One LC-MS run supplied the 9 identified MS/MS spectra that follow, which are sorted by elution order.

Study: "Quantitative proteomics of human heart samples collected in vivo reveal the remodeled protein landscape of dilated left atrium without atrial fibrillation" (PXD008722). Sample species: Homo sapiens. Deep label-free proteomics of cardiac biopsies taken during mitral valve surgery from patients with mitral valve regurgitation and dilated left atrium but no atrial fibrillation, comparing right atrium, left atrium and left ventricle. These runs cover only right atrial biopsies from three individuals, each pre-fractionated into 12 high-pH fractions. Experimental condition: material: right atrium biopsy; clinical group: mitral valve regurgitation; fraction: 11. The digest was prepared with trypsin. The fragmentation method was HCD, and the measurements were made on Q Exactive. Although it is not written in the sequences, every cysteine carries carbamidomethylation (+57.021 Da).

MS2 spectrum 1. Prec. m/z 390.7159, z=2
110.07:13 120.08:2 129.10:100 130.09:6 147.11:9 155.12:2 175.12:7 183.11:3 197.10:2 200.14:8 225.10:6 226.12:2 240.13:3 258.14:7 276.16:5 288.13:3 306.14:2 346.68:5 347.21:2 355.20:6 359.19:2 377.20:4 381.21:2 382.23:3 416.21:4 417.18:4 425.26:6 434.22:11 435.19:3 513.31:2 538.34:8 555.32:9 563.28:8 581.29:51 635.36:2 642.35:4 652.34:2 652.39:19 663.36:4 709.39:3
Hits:
- AKFGTEK: confident
Annotated peaks:
110.07 13 ?
120.08 2 F immonium
129.10 100 y1-H2O+
130.09 6 y1-NH3+
147.11 9 y1+
155.12 2 ?
175.12 7 ?
183.11 3 b2-NH3+
197.10 2 ?
200.14 8 b2+
225.10 6 ?
226.12 2 ?
240.13 3 ?
258.14 7 y2-H2O+
276.16 5 y2+
288.13 3 int FGT-H2O
306.14 2 int FGT
346.68 5 y6-NH3++
347.21 2 b3+
355.20 6 y6++
359.19 2 y3-H2O+
377.20 4 y3+
381.21 2 ?
382.23 3 ?
416.21 4 y4-H2O+
417.18 4 ?
425.26 6 ?
434.22 11 y4+
435.19 3 int FGTE
513.31 2 ?
538.34 8 ?
555.32 9 ?
563.28 8 y5-H2O+
581.29 51 y5+
635.36 2 ?
642.35 4 ?
652.34 2 ?
652.39 19 ?
663.36 4 ?
709.39 3 y6+

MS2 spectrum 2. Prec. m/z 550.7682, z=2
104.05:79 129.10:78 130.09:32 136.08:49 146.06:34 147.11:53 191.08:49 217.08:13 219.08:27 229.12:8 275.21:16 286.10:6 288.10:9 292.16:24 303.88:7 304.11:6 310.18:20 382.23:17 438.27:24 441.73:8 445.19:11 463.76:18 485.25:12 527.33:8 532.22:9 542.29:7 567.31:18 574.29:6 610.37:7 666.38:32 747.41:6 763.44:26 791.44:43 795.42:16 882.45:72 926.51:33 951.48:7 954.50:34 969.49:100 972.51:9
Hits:
- MSSEVEYKK: confident
Annotated peaks:
104.05 79 M immonium
129.10 78 y1-H2O+
130.09 32 y1-NH3+
136.08 49 Y immonium
146.06 34 ?
147.11 53 y1+
191.08 49 a2+
217.08 13 int SE
219.08 27 b2+
229.12 8 int EV
275.21 16 y2+
286.10 6 int SSE-H2O
288.10 9 b3-H2O+
292.16 24 int YK
303.88 7 ?
304.11 6 int SSE
310.18 20 ?
382.23 17 ?
438.27 24 y3+
441.73 8 y7++
445.19 11 int SEVE
463.76 18 ?
485.25 12 y8++
527.33 8 ?
532.22 9 ?
542.29 7 ?
567.31 18 y4+
574.29 6 ?
610.37 7 ?
666.38 32 y5+
747.41 6 ?
763.44 26 ?
791.44 43 ?
795.42 16 y6+
882.45 72 y7+
926.51 33 ?
951.48 7 y8-H2O+
954.50 34 ?
969.49 100 y8+
972.51 9 ?

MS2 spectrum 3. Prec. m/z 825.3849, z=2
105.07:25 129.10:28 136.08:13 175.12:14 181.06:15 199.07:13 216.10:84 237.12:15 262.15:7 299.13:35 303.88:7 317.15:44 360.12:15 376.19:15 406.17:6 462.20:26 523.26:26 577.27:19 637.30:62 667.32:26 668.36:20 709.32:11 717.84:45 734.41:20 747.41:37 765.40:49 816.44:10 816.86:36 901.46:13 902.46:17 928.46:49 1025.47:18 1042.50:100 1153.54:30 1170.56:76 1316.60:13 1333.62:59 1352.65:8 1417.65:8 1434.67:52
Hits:
- SQTYQNYKNFNSR: confident
Annotated peaks:
105.07 25 ?
129.10 28 ?
136.08 13 Y immonium
175.12 14 y1+
181.06 15 ?
199.07 13 b2-NH3+
216.10 84 b2+
237.12 15 ?
262.15 7 y2+
299.13 35 b3-H2O+
303.88 7 ?
317.15 44 b3+
360.12 15 ?
376.19 15 y3+
406.17 6 int YQN
462.20 26 b4-H2O+
523.26 26 y4+
577.27 19 y9-NH3++
637.30 62 y5+
667.32 26 y10++
668.36 20 ?
709.32 11 y11-NH3++
717.84 45 y11++
734.41 20 ?
747.41 37 ?
765.40 49 y6+
816.44 10 ?
816.86 36 ?
901.46 13 ?
902.46 17 ?
928.46 49 y7+
1025.47 18 y8-NH3+
1042.50 100 y8+
1153.54 30 y9-NH3+
1170.56 76 y9+
1316.60 13 y10-NH3+
1333.62 59 y10+
1352.65 8 ?
1417.65 8 y11-NH3+
1434.67 52 y11+

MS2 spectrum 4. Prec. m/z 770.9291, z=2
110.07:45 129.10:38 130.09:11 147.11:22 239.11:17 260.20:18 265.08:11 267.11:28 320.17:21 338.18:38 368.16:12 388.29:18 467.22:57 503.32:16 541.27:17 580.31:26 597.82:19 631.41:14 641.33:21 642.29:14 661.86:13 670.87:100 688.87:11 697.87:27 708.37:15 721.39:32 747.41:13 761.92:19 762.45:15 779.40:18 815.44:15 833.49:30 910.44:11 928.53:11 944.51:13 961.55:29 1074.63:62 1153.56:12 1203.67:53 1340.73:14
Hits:
- VTHELQAMKDKIK: confident
Annotated peaks:
110.07 45 H immonium
129.10 38 y1-H2O+
130.09 11 y1-NH3+
147.11 22 y1+
239.11 17 int TH
260.20 18 y2+
265.08 11 ?
267.11 28 int HE
320.17 21 b3-H2O+
338.18 38 b3+
368.16 12 int THE
388.29 18 y3+
467.22 57 b4+
503.32 16 y4+
541.27 17 ?
580.31 26 b5+
597.82 19 ?
631.41 14 y5+
641.33 21 b11++
642.29 14 ?
661.86 13 y11-H2O++
670.87 100 y11++
688.87 11 b12-H2O++
697.87 27 b12++
708.37 15 b6+
721.39 32 y12++
747.41 13 ?
761.92 19 precursor-H2O++
762.45 15 y6+
779.40 18 b7+
815.44 15 ?
833.49 30 y7+
910.44 11 b8+
928.53 11 ?
944.51 13 y8-NH3+
961.55 29 y8+
1074.63 62 y9+
1153.56 12 b10+
1203.67 53 y10+
1340.73 14 y11+

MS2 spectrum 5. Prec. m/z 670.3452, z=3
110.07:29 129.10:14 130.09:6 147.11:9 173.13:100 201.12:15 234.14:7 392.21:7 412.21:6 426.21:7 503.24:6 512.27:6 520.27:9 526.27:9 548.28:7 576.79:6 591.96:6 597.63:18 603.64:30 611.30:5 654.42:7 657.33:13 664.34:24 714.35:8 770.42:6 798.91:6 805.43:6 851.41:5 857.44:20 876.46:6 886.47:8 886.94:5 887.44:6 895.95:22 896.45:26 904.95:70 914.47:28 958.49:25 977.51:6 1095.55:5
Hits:
- SLPDRTPFHTSLHQGTSK: confident
Annotated peaks:
110.07 29 H immonium
129.10 14 y1-H2O+
130.09 6 y1-NH3+
147.11 9 y1+
173.13 100 a2+
201.12 15 b2+
234.14 7 y2+
392.21 7 y4+
412.21 6 ?
426.21 7 ?
503.24 6 y5-NH3+
512.27 6 ?
520.27 9 y5+
526.27 9 b9++
548.28 7 y10++
576.79 6 b10++
591.96 6 ?
597.63 18 ?
603.64 30 y16+++
611.30 5 b11-H2O++
654.42 7 ?
657.33 13 y6+
664.34 24 precursor-H2O+++
714.35 8 int PDRTPF
770.42 6 y7+
798.91 6 y14++
805.43 6 ?
851.41 5 ?
857.44 20 y8+
876.46 6 ?
886.47 8 a8+
886.94 5 ?
887.44 6 ?
895.95 22 y16-H2O++
896.45 26 y16-H2O++ 13C
904.95 70 y16++
914.47 28 b8+
958.49 25 y9+
977.51 6 ?
1095.55 5 y10+

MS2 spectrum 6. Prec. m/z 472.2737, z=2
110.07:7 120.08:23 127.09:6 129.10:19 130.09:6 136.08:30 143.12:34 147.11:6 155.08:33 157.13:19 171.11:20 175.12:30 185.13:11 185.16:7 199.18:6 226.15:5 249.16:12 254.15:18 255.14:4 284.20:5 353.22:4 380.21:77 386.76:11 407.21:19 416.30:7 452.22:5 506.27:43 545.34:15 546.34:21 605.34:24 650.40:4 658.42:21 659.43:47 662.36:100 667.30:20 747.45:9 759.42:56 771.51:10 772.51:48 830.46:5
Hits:
- IAPGVVTMR: confident
Annotated peaks:
110.07 7 ?
120.08 23 ?
127.09 6 int PG-CO
129.10 19 ?
130.09 6 ?
136.08 30 ?
143.12 34 ?
147.11 6 ?
155.08 33 int PG
157.13 19 a2+
171.11 20 ?
175.12 30 y1+
185.13 11 b2+
185.16 7 ?
199.18 6 ?
226.15 5 ?
249.16 12 ?
254.15 18 int PGV
255.14 4 ?
284.20 5 ?
353.22 4 int PGVV
380.21 77 y7++
386.76 11 ?
407.21 19 y3+
416.30 7 ?
452.22 5 ?
506.27 43 y4+
545.34 15 ?
546.34 21 ?
605.34 24 y5+
650.40 4 ?
658.42 21 ?
659.43 47 ?
662.36 100 y6+
667.30 20 ?
747.45 9 ?
759.42 56 y7+
771.51 10 ?
772.51 48 ?
830.46 5 y8+

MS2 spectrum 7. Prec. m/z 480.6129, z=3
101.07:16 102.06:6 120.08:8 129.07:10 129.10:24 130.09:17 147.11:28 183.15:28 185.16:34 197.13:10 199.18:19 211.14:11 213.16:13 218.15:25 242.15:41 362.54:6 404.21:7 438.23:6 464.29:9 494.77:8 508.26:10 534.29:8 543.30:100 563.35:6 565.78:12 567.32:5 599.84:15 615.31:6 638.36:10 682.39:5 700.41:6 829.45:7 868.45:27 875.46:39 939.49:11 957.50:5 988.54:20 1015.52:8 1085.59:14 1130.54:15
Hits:
- GALLPLSIRDGEAK: confident
Annotated peaks:
101.07 16 a2+
102.06 6 E immonium
120.08 8 ?
129.07 10 b2+
129.10 24 y1-H2O+
130.09 17 y1-NH3+
147.11 28 y1+
183.15 28 int LP-CO
185.16 34 ?
197.13 10 ?
199.18 19 ?
211.14 11 int LP
213.16 13 ?
218.15 25 y2+
242.15 41 b3+
362.54 6 ?
404.21 7 y4+
438.23 6 y8++
464.29 9 ?
494.77 8 y9++
508.26 10 ?
534.29 8 y10-H2O++
543.30 100 y10++
563.35 6 ?
565.78 12 ?
567.32 5 ?
599.84 15 y11++
615.31 6 ?
638.36 10 b13-H2O++
682.39 5 int PLSIRD
700.41 6 ?
829.45 7 ?
868.45 27 ?
875.46 39 y8+
939.49 11 ?
957.50 5 ?
988.54 20 y9+
1015.52 8 ?
1085.59 14 y10+
1130.54 15 ?
Probable co-eluting peptide: VLVDGEEHVGFLK, charge 3, m/z 481.26; its peaks: b2+ 213.16, y4+ 464.29, y5+ 563.35, y6+ 700.41, y7+ 829.45, y9+ 1015.52, y10+ 1130.54

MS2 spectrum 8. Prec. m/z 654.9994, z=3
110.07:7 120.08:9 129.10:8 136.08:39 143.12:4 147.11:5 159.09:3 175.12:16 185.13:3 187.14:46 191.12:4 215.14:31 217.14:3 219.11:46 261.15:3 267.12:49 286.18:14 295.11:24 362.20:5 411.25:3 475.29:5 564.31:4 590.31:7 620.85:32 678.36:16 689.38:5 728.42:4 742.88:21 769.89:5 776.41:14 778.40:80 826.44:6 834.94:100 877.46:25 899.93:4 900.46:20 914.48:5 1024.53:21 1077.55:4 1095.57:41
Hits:
- YMIAEDLGRGEFGIVHR: confident
Annotated peaks:
110.07 7 H immonium
120.08 9 F immonium
129.10 8 ?
136.08 39 Y immonium
143.12 4 ?
147.11 5 ?
159.09 3 ?
175.12 16 y1+
185.13 3 int IA
187.14 46 ?
191.12 4 ?
215.14 31 ?
217.14 3 ?
219.11 46 ?
261.15 3 ?
267.12 49 a2+
286.18 14 ?
295.11 24 b2+
362.20 5 ?
411.25 3 y3+
475.29 5 ?
564.31 4 y10++
590.31 7 ?
620.85 32 y11++
678.36 16 y12++
689.38 5 ?
728.42 4 y6+
742.88 21 y13++
769.89 5 y14-NH3++
776.41 14 ?
778.40 80 y14++
826.44 6 y15-NH3++
834.94 100 y15++
877.46 25 ?
899.93 4 ?
900.46 20 y16++
914.48 5 y8+
1024.53 21 ?
1077.55 4 ?
1095.57 41 ?
Probable co-eluting peptide: TLAFTSVDLTNK, charge 2, m/z 655.35; its peaks: y1+ 147.11, b2+ 215.14, y2+ 261.15, b3+ 286.18, y3+ 362.20, y4+ 475.29, y5+ 590.31, y6+ 689.38, y7+ 776.41, y8+ 877.46, y9+ 1024.53, y10+ 1095.57

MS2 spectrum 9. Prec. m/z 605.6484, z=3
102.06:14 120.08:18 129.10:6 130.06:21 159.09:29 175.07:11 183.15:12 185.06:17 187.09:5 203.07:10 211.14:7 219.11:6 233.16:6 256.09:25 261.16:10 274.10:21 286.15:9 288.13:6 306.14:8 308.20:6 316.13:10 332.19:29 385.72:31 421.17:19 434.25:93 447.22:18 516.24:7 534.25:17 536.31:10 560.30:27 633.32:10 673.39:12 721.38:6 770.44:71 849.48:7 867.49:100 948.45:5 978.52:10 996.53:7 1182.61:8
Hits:
- DSAFLVWEPPIIDGGAK: confident
Annotated peaks:
102.06 14 E immonium
120.08 18 F immonium
129.10 6 y1-H2O+
130.06 21 ?
159.09 29 W immonium
175.07 11 a2+
183.15 12 int PI-CO
185.06 17 b2-H2O+
187.09 5 ?
203.07 10 b2+
211.14 7 int PI
219.11 6 int AF
233.16 6 int FL-CO
256.09 25 b3-H2O+
261.16 10 int FL
274.10 21 b3+
286.15 9 int VW
288.13 6 int WE-CO
306.14 8 int SAF
308.20 6 int PPI
316.13 10 int WE
332.19 29 y4+
385.72 31 y8++
421.17 19 b4+
434.25 93 y9++
447.22 18 y5+
516.24 7 b5-H2O+
534.25 17 b5+
536.31 10 int PPIID
560.30 27 y6+
633.32 10 b6+
673.39 12 y7+
721.38 6 ?
770.44 71 y8+
849.48 7 y9-H2O+
867.49 100 y9+
948.45 5 b8+
978.52 10 y10-H2O+
996.53 7 y10+
1182.61 8 y11+